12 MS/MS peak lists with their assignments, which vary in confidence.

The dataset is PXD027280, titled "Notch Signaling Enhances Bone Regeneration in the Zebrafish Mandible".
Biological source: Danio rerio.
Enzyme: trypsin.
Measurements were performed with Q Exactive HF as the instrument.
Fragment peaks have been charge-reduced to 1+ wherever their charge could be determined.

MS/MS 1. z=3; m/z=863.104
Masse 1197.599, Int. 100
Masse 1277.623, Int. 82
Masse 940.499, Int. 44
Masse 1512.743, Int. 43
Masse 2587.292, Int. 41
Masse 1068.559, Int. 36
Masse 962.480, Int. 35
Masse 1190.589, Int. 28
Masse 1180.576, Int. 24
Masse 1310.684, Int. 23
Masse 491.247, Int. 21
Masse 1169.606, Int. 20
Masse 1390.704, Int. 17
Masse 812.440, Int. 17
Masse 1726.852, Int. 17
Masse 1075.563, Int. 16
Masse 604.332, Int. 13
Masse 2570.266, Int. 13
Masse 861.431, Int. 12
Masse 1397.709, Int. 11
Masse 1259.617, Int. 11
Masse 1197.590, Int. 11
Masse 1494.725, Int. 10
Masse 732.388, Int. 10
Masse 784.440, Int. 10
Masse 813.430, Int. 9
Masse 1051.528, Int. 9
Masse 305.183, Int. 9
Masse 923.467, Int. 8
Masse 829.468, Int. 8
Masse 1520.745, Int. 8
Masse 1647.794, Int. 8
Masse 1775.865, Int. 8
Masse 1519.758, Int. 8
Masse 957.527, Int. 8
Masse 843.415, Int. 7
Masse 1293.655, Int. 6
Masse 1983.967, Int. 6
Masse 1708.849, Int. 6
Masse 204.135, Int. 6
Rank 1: [+57.0215]-RENKNLQQEISDLTEQLGETGK (30%); alternatively RENK[+57.0215]NLQQEISDLTEQLGETGK (20%); alternatively RENK[+57.0215]NLQQEISDLTEQIGETGK (20%)
Observed mass: 2586.290 Da
Ion assignments for the leading candidate:
204.135	y2
305.183	y3
491.247	y5
604.332	y6
732.388	y7
784.440	a6
812.440	b6
843.415	y8-H2O
861.431	y8
923.467	b7-NH3
940.499	b7
962.480	y9
1051.528	b8-NH3
1068.559	b8
1075.563	y10
1169.606	a9
1180.576	b9-NH3
1190.589	y11
1197.599	b9
1259.617	y12-H2O
1277.623	y12
1293.655	b10-NH3
1310.684	b10
1390.704	y13
1397.709	b11
1494.725	b12-H2O
1512.743	b12
1519.758	y14
1647.794	y15
1708.849	b14-H2O
1775.865	y16
1983.967	b16
2587.292	precursor

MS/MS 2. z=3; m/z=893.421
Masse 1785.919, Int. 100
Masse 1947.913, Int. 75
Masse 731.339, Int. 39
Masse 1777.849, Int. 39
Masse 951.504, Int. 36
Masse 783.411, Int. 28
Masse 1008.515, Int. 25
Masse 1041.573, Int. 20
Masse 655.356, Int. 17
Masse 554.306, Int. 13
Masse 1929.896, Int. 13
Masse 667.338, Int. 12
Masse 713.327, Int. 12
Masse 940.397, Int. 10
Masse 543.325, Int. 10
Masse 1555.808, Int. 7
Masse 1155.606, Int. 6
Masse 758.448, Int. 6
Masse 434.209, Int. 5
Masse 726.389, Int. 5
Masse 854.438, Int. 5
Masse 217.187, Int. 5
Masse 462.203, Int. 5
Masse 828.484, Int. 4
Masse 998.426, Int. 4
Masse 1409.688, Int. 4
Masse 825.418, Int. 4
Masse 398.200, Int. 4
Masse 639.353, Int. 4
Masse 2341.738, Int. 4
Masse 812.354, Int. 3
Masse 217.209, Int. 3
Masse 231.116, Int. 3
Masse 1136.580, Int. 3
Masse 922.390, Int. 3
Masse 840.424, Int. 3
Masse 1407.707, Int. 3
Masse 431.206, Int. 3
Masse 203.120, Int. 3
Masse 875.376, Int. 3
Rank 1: GLSGM[+15.9949]P[+15.9949]GVP[+15.9949]GPP[+15.9949]GTSGEQGPAGATGPAGPR (35%)
Observed mass: 2677.241 Da
Ion assignments:
398.200	b5-CH4SO
434.209	a5
462.203	b5
554.306	y6
655.356	y7
667.338	b8-CH4SO
713.327	b8-H2O
726.389	y8
731.339	b8
783.411	y9
854.438	y10
951.504	y11
1008.515	y12
1136.580	y13
1409.688	y16
1777.849	y20
1929.896	y22-H2O
1947.913	y22

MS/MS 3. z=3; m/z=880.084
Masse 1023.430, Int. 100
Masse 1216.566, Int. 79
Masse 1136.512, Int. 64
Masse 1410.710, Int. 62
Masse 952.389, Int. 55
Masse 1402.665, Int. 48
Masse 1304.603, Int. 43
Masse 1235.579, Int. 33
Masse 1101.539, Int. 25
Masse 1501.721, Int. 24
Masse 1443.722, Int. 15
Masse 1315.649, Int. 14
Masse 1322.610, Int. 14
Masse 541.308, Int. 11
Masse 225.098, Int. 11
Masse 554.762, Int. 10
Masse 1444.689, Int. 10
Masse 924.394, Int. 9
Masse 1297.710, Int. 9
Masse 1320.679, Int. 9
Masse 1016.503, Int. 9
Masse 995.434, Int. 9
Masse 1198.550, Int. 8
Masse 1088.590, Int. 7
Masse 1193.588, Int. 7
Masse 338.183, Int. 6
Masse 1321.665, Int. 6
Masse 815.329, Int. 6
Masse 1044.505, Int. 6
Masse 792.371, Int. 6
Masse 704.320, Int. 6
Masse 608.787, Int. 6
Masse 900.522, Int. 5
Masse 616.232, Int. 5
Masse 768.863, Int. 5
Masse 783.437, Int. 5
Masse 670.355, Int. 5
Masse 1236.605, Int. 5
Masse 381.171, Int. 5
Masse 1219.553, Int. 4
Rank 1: FDSHEGAAHAIVSVN[+0.9840]GTC[+57.0215]IEGHTVK at M+1 (90%)
Modified residues: deamidation on N15 and carbamidomethylation on C18
Share of listed intensity explained: 77%
Observed mass: 2637.230 Da (M+1 peak)
Ion assignments:
225.098	int. SH
338.183	int. HTV
541.308	y5
608.787	y11^2
616.232	b5
670.355	y6
768.863	b15^2
783.437	y7
815.329	b8
924.394	a9
952.389	b9
995.434	a10
1023.430	b10
1044.505	y9
1101.539	y10
1136.512	b11
1198.550	y11-H2O
1216.566	y11
1235.579	b12
1304.603	b13-H2O
1315.649	y12
1322.610	b13
1402.665	y13
1501.721	y14

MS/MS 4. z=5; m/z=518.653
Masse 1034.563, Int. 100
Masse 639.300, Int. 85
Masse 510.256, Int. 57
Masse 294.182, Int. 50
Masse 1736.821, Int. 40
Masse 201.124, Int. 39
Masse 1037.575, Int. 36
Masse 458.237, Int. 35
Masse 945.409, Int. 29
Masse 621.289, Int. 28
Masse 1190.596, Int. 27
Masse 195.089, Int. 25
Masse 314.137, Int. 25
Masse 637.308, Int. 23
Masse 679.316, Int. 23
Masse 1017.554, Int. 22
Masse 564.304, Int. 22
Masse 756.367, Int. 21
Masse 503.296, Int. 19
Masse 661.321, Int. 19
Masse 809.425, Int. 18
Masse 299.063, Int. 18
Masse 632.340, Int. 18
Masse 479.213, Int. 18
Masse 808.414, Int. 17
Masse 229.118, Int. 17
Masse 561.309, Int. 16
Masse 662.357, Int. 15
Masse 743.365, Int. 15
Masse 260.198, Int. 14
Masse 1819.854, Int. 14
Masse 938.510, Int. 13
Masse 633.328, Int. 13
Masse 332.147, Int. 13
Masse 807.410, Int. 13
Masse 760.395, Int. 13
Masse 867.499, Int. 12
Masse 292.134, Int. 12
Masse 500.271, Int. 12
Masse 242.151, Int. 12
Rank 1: GHHFLSITGDKFH[+57.0215]SDTIESEFK (20%); alternatively GHHFLSITGDK[+57.0215]FHSDTIESEFK (15%)
The peaks do not settle the modification site.
Observed mass: 2588.229 Da
Ion assignments for the leading candidate:
195.089	b2
294.182	y2
314.137	b3-H2O
332.147	b3
479.213	b4
510.256	y4
621.289	y5-H2O
639.300	y5
661.321	b6-H2O
1736.821	b15
1819.854	b16-H2O

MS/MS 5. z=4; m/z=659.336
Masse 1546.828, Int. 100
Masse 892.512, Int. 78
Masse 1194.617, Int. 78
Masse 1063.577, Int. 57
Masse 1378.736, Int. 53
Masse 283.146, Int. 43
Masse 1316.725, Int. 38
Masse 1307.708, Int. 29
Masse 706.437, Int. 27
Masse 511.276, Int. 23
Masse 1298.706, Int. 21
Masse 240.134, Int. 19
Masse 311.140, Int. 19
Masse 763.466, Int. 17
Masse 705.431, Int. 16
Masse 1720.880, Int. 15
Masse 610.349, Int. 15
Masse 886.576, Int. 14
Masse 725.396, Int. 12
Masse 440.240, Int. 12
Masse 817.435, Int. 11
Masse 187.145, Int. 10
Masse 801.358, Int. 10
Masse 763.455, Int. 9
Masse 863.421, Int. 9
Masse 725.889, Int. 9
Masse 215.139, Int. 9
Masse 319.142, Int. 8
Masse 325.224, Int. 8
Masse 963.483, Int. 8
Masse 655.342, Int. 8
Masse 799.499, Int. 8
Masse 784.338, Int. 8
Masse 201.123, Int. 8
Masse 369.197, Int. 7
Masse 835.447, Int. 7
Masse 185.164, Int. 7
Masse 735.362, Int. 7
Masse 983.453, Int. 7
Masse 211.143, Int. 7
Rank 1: YFATFGNLSSPAAIMGNPK[+57.0215]VAAHGR (75%)
Observed mass: 2633.315 Da
Ion assignments:
201.123	int. LS
240.134	int. PAA
283.146	a2
311.140	b2
319.142	int. FGN
369.197	y3
440.240	y4
511.276	y5
610.349	y6
725.396	y14^2
784.338	b7-NH3
801.358	b7
817.435	y16^2
892.512	y8
983.453	b9-H2O
1063.577	y10
1194.617	y11
1307.708	y12
1378.736	y13
1546.828	y15
1720.880	y17

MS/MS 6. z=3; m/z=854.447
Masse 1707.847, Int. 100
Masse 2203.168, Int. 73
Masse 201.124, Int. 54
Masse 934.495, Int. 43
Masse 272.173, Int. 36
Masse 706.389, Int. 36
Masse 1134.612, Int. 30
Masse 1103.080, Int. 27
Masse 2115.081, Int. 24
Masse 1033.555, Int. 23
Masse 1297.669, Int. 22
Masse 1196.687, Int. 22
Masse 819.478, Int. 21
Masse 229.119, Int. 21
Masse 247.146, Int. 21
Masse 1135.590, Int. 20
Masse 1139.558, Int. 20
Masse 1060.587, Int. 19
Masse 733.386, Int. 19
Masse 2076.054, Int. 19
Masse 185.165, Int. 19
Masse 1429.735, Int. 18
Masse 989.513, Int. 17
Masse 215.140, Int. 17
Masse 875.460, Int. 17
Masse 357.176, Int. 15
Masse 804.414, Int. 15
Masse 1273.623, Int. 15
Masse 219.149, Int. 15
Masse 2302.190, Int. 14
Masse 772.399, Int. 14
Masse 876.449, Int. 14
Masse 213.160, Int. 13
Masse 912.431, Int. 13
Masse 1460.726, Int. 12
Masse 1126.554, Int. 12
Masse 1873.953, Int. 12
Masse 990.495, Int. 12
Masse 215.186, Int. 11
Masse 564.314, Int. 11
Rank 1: DIQPDIQHLLLFHNAASLGDVSR at M+2 (80%); alternatively DIQPDIQ[+0.9840]HLLLFHNAASLGDVSR at M+1 (10%)
A deamidated peptide is hard to tell from a heavier isotope of the unmodified one.
Observed mass: 2560.319 Da (M+2 peak)
Ion assignments for the leading candidate:
201.124	a2
229.119	b2
357.176	b3
733.386	y7
804.414	y8
875.460	y9
989.513	y10
1033.555	b19-H2O^2
1126.554	y11
1273.623	y12
2203.168	y20

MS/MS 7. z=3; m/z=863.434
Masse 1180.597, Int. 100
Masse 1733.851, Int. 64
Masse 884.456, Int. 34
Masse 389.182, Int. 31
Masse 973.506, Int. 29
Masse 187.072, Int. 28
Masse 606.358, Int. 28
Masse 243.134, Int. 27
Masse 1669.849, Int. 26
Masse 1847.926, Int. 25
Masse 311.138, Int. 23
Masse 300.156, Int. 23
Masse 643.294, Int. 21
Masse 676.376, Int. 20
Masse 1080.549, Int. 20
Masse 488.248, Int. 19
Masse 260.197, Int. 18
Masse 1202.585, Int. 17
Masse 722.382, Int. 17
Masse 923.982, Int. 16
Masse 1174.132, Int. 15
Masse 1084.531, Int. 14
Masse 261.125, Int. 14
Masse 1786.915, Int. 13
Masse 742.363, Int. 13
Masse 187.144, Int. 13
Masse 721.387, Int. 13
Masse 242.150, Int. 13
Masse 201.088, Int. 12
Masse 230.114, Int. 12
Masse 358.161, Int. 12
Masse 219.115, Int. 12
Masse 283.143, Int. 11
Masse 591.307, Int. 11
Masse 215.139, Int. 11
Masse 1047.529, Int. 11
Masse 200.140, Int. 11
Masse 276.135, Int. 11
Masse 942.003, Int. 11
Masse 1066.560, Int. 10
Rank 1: no reliable match
Observed mass: 2587.280 Da

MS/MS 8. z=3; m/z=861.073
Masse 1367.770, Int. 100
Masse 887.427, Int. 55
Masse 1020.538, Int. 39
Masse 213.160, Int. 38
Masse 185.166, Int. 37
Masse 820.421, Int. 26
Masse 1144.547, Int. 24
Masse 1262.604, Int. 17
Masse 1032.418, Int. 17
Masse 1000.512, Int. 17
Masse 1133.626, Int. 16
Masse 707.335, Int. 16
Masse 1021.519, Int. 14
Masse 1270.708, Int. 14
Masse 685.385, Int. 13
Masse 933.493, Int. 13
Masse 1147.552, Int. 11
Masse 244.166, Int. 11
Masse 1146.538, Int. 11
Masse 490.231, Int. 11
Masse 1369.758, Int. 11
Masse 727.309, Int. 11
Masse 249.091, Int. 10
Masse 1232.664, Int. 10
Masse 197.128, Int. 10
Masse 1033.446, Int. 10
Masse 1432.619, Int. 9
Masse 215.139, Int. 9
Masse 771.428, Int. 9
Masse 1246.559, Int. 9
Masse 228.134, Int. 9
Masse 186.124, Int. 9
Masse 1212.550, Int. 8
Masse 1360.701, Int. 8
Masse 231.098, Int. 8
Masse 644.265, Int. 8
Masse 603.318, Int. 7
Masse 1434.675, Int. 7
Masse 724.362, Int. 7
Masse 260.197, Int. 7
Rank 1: KMEIDNGEDLTADFLYDEVHPK at M+2 (90%)
Modified residues: none
Share of listed intensity explained: 25%
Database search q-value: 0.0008
Observed mass: 2580.197 Da (M+2 peak)
Ion assignments:
244.166	y2
707.335	y6-NH3
724.362	y6
887.427	y7
1000.512	y8
1032.418	b9
1246.559	b11
1262.604	y10
1432.619	b13
1434.675	y12

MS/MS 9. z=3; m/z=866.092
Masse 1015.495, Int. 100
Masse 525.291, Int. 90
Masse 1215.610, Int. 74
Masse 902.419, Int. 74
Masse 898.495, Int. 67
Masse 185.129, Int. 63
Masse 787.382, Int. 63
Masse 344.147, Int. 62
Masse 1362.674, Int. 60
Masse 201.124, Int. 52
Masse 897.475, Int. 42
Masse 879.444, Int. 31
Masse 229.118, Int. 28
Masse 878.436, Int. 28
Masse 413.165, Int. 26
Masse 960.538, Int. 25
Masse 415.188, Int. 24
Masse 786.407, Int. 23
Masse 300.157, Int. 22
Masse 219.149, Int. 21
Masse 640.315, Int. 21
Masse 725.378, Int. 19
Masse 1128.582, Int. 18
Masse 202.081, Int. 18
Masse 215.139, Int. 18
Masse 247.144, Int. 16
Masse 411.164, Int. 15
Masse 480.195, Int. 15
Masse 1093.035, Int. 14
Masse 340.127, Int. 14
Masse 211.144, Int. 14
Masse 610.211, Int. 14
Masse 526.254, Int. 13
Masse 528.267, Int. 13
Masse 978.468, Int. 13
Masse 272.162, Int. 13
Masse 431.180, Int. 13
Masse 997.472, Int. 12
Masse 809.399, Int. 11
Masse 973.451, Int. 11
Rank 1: AILDDLSIDDYFSIIDFN[+0.9840]HNVR (95%)
Modified residues: deamidation on N18
Share of listed intensity explained: 60%
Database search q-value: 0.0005
Observed mass: 2595.254 Da
Ion assignments:
185.129	b2
201.124	int. LS
229.118	int. LD
344.147	int. LDD
431.180	int. DDLS
525.291	y4
528.267	b5
640.315	y5
787.382	y6
902.419	y7
978.468	y16^2
997.472	y8-H2O
1015.495	y8
1128.582	y9
1215.610	y10
1362.674	y11

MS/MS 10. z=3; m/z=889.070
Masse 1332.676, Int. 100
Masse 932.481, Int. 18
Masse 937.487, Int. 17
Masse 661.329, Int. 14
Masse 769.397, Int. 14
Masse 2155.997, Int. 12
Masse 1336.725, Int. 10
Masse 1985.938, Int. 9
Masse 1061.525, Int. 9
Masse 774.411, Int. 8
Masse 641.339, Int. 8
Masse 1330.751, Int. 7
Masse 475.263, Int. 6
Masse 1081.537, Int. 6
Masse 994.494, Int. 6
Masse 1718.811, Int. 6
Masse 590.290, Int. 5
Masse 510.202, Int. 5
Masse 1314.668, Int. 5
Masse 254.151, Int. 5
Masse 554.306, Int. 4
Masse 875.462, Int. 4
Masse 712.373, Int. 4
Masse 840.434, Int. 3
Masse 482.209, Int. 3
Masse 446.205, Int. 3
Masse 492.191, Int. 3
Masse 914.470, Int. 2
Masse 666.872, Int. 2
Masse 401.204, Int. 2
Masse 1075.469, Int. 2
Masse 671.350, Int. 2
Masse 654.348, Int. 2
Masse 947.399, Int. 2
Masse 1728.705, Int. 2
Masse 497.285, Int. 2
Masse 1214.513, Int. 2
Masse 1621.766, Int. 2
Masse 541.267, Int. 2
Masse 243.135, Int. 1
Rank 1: GFTGM[+15.9949]P[+15.9949]GPP[+15.9949]GPP[+15.9949]GPSGESGPAGASGPAGPR (35%)
Observed mass: 2664.188 Da
Ion assignments:
446.205	b5-CH4SO
482.209	a5
492.191	b5-H2O
497.285	y5
510.202	b5
541.267	y13^2
554.306	y6
641.339	y7
712.373	y8
769.397	y9
840.434	y10
937.487	y11
947.399	b10
994.494	y12
1081.537	y13
1214.513	b13
1621.766	y19
1718.811	y20
1728.705	b19
1985.938	y23
2155.997	y25

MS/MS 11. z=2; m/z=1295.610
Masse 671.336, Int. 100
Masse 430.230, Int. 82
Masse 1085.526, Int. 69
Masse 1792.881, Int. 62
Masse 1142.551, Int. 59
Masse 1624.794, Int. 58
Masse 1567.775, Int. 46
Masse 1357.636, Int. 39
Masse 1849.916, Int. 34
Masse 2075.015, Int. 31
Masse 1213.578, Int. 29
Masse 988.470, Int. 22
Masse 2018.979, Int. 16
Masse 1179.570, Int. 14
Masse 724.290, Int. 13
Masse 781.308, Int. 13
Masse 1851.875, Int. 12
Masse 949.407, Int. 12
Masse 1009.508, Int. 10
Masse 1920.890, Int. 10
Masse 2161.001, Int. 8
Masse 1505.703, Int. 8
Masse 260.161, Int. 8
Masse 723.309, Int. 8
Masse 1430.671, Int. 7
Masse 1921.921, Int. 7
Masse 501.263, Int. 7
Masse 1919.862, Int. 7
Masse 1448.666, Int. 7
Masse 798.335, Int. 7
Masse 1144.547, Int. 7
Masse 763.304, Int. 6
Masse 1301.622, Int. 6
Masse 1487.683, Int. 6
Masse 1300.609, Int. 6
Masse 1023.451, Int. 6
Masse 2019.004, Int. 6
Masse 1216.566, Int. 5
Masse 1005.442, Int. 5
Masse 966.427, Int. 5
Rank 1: GADGNTGPAGPAGPLGSAGPP[+15.9949]GFP[+15.9949]GAP[+15.9949]GP[+15.9949]K (70%)
Observed mass: 2589.205 Da
Ion assignments:
260.161	y2
430.230	y4
501.263	y5
671.336	y7
723.309	b9-H2O
724.290	b9-NH3
781.308	b10-NH3
798.335	b10
949.407	b12-NH3
966.427	b12
988.470	y10
1005.442	b13-H2O
1009.508	y23^2
1023.451	b13
1085.526	y11
1142.551	y12
1213.578	y13
1216.566	b15-NH3
1300.609	y14
1301.622	y14 iso1
1357.636	y15
1430.671	b18-H2O
1448.666	b18
1487.683	b19-H2O
1505.703	b19
1567.775	y17
1624.794	y18
1792.881	y20
1849.916	y21
1919.862	b23
2075.015	y24
2161.001	b26

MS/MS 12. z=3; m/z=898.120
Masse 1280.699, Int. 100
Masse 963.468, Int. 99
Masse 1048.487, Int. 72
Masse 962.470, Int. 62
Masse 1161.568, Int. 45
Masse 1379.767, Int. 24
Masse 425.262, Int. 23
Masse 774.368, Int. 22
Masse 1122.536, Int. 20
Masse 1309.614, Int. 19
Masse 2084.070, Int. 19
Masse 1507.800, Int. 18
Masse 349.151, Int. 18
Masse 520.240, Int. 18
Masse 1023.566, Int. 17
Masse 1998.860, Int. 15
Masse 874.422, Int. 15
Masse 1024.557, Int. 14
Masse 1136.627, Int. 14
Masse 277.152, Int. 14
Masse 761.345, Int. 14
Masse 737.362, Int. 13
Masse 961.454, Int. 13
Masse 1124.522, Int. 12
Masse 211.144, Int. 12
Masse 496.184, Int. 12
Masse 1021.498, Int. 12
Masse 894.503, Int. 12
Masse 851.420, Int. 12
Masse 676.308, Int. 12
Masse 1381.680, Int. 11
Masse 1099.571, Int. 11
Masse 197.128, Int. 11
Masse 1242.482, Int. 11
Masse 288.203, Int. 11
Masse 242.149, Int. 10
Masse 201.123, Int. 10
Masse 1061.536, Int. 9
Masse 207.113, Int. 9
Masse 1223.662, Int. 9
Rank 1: YANM[+15.9949]LN[+0.9840]GYQLQVGSLEEQLVHLR (85%); alternatively YANM[+15.9949]LNGYQ[+0.9840]LQVGSLEEQLVHLR (5%); alternatively YANM[+15.9949]LNGYQLQVGSLEEQLVHLR at M+1 (5%)
Modified residues: oxidation on M4 and deamidation on N6
Share of listed intensity explained: 33%
Observed mass: 2691.338 Da
Ion assignments for the leading candidate:
207.113	a2
288.203	y2
349.151	b3
425.262	y3
496.184	b4
894.503	y7
1023.566	y8
1136.627	y9
1223.662	y10
1280.699	y11
1379.767	y12
1507.800	y13
2084.070	y18